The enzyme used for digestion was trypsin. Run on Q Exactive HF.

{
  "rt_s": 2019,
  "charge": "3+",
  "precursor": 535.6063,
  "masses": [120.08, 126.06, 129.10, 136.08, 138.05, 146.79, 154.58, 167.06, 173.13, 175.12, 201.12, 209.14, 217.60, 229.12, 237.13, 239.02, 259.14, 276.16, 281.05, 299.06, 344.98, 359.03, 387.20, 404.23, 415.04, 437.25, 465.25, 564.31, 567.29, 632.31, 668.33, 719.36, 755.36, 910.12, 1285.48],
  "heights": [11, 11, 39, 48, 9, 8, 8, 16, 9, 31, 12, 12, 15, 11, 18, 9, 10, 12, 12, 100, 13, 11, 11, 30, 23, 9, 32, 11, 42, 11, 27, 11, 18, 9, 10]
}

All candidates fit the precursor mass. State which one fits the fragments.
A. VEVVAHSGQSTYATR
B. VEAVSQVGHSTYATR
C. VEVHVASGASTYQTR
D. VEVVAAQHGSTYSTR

C fits best.

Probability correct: 99%
Peak assignments: 136.08 (imm Y) | 567.29 (y4) | 465.25 (b4) | 175.12 (y1) | 404.23 (y3) | 668.33 (y5) | 755.36 (y6) | 237.13 (int VH) | 201.12 (a2) | 209.14 (int VH-CO) | 276.16 (y2) | 229.12 (b2) | 387.20 (y3-NH3) | 564.31 (b5) | 259.14 (y2-NH3) | 437.25 (a4)